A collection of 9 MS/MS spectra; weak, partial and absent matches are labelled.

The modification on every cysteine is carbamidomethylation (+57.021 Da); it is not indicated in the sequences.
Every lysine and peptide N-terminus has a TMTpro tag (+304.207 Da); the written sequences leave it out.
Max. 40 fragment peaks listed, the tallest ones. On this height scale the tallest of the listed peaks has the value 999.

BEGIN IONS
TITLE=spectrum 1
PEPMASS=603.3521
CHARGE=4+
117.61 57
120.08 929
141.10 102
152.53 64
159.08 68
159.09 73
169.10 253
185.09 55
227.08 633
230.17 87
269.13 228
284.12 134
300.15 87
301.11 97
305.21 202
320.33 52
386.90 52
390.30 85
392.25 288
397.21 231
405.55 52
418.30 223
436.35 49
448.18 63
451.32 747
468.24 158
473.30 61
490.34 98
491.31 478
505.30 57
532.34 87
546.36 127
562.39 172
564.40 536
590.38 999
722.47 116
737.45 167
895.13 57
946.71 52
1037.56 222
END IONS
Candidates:
1) SVVFGQDPAIDALASAIK (highly likely, 90%)
Assignments: 451.32 (y1+); 564.40 (y2+); 722.47 (y4+); 392.25 (b1+); 491.31 (b2+); 590.38 (b3+); 737.45 (b4+); 1037.56 (b7+); 473.30 (b2-H2O+); 562.39 (a3+); 141.10 (internal-PA-CO); 159.08 (internal-AS); 169.10 (internal-PA); 284.12 (internal-DPA); 300.15 (internal-AID); 301.11 (internal-GQD); 397.21 (internal-DPAI); 448.18 (internal-FGQD); 468.24 (internal-PAIDA); 120.08 (Imm-F); 305.21 (cleaved tag)

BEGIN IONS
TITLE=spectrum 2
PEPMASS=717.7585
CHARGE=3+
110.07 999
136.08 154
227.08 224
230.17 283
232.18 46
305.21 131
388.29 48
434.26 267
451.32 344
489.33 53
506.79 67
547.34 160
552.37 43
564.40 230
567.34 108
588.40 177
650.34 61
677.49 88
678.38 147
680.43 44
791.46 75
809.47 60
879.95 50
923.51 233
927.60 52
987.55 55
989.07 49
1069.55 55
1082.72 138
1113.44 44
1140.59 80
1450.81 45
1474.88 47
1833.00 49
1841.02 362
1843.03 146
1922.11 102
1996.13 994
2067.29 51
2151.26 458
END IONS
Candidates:
1) EIMLYDAQKK (highly likely, 95%)
Assignments: 451.32 (y1+); 1082.72 (y4+); 434.26 (b1+); 547.34 (b2+); 678.38 (b3+); 791.46 (b4+); 1069.55 (b6+); 1140.59 (b7+); 2151.26 (parent+); 136.08 (Imm-Y); 305.21 (cleaved tag)

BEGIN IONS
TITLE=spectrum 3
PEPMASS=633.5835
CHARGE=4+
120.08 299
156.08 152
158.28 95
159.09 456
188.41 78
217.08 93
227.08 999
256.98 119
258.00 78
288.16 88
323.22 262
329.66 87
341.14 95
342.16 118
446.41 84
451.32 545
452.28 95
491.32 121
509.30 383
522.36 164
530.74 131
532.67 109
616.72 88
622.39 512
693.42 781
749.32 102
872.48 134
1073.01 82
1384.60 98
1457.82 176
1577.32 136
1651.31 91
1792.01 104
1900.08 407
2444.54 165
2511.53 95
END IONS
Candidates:
1) FGIAPATSM(+15.99)YWFSETAK (highly likely, 90%)
Assignments: 451.32 (y1+); 522.36 (y2+); 452.28 (b1+); 509.30 (b2+); 622.39 (b3+); 693.42 (b4+); 217.08 (internal-SE); 120.08 (Imm-F); 159.09 (Imm-W)

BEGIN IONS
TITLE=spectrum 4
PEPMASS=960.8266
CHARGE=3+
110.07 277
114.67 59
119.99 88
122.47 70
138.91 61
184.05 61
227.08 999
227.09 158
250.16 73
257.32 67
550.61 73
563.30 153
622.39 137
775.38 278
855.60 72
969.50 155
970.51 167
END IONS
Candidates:
1) LGFMTDIPFDDVHTVLPDMLSGR (about even, 60%)
2) anything else (about even, 40%)
Assignments: 563.30 (y5+); 775.38 (y7+); 622.39 (b3+); 969.50 (b6+); 970.51 (y9-NH3+); 110.07 (Imm-H)

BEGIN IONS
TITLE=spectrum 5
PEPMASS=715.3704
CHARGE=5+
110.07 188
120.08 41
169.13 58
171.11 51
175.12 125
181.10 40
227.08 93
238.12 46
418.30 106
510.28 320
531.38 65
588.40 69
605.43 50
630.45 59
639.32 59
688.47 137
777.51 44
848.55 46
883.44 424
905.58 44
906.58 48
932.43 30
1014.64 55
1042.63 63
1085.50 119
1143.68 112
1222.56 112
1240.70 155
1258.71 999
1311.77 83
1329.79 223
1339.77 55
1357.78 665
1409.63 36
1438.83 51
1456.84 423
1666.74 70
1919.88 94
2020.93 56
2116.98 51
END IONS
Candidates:
1) LLVFAGHTDVVPTGPVEQWHSDPFEPTHR (almost certain, 99%)
Assignments: 175.12 (y1+); 510.28 (y4+); 639.32 (y5+); 883.44 (y7+); 1085.50 (y9+); 1222.56 (y10+); 2116.98 (y18+); 418.30 (b1+); 531.38 (b2+); 630.45 (b3+); 777.51 (b4+); 848.55 (b5+); 905.58 (b6+); 1042.63 (b7+); 1143.68 (b8+); 1258.71 (b9+); 1357.78 (b10+); 1456.84 (b11+); 1240.70 (b9-H2O+); 1339.77 (b10-H2O+); 1438.83 (b11-H2O+); 1014.64 (a7+); 1329.79 (a10+); 110.07 (Imm-H); 120.08 (Imm-F); 906.58 (b6+ M+1)

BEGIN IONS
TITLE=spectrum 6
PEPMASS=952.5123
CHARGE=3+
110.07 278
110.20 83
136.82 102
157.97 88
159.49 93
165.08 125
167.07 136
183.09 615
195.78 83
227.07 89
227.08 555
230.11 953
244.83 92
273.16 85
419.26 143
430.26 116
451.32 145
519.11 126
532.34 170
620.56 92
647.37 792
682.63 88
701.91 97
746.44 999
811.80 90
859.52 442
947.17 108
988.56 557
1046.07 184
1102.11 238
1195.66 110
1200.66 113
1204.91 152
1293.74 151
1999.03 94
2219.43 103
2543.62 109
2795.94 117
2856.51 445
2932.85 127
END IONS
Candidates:
1) NLDLDLRTGEMTVVTGPSGSGK (more likely than not, 65%)
2) anything else (less likely, 35%)
Assignments: 451.32 (y1+); 1293.74 (y11+); 419.26 (b1+); 532.34 (b2+); 647.37 (b3+); 988.56 (b6+)

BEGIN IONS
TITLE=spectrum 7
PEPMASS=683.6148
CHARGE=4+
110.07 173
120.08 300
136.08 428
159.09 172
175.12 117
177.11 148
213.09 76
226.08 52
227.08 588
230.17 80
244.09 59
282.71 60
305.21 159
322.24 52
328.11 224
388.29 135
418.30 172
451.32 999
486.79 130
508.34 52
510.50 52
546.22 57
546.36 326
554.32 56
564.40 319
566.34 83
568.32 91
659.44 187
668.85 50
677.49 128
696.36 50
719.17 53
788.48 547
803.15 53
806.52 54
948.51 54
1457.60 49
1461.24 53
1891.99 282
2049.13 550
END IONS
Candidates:
1) LQLEPDDAFGEYDQELIK (highly likely, 90%)
Assignments: 451.32 (y1+); 564.40 (y2+); 282.71 (y2++); 677.49 (y3+); 806.52 (y4+); 418.30 (b1+); 546.36 (b2+); 659.44 (b3+); 788.48 (b4+); 213.09 (internal-PD); 244.09 (internal-DQ); 328.11 (internal-PDD); 546.22 (internal-PDDAF); 120.08 (Imm-F); 136.08 (Imm-Y); 305.21 (cleaved tag)

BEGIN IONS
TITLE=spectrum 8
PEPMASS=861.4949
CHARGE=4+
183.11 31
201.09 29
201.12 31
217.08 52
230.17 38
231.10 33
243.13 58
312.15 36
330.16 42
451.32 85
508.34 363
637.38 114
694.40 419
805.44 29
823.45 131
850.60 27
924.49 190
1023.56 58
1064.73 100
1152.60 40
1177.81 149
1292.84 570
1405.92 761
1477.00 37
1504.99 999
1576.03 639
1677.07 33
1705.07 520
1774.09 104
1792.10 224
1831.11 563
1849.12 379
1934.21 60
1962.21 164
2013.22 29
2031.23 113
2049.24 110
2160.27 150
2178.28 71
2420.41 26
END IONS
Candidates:
1) LKTLIDLVAESGISELEVTEGEGK (almost certain, 99%)
Assignments: 451.32 (y1+); 508.34 (y2+); 637.38 (y3+); 694.40 (y4+); 823.45 (y5+); 924.49 (y6+); 1023.56 (y7+); 1152.60 (y8+); 850.60 (b2+); 1064.73 (b4+); 1177.81 (b5+); 1292.84 (b6+); 1405.92 (b7+); 1504.99 (b8+); 1576.03 (b9+); 1705.07 (b10+); 1792.10 (b11+); 1849.12 (b12+); 1962.21 (b13+); 2049.24 (b14+); 2178.28 (b15+); 2420.41 (b17+); 805.44 (y5-H2O+); 1774.09 (b11-H2O+); 1831.11 (b12-H2O+); 2031.23 (b14-H2O+); 2160.27 (b15-H2O+); 1477.00 (a8+); 1677.07 (a10+); 1934.21 (a13+); 183.11 (internal-IS-H2O); 201.09 (internal-AE); 201.12 (internal-IS); 217.08 (internal-ES); 231.10 (internal-TE); 243.13 (internal-EL); 312.15 (internal-ISE-H2O); 330.16 (internal-ISE)

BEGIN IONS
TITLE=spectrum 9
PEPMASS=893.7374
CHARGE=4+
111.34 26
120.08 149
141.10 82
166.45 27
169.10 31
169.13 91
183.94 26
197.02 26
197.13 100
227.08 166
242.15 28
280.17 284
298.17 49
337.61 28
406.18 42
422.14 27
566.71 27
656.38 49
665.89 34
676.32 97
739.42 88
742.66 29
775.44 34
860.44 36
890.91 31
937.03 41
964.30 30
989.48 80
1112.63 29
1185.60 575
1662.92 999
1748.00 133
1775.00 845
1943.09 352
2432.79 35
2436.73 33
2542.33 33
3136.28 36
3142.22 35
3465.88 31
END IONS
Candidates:
1) ITERPEVISFAGGLPAPVTFPVEAIQAACAR (highly likely, 90%)
Assignments: 406.18 (y3+); 676.32 (y6+); 860.44 (y8+); 989.48 (y9+); 1185.60 (y11+); 2542.33 (y25+); 1775.00 (b14+); 1943.09 (b16+); 1112.63 (b7-NH3+); 656.38 (b9-H2O++); 141.10 (internal-PA-CO); 169.10 (internal-PA); 169.13 (internal-PV-CO); 197.13 (internal-PV); 242.15 (internal-IQ); 280.17 (internal-PVT-H2O); 298.17 (internal-PVT); 120.08 (Imm-F)

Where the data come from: Enzymatic digestion was performed using trypsin. MS/MS acquired on Orbitrap Exploris 480. Where isotope peaks gave a fragment's charge, it was converted to its singly charged m/z.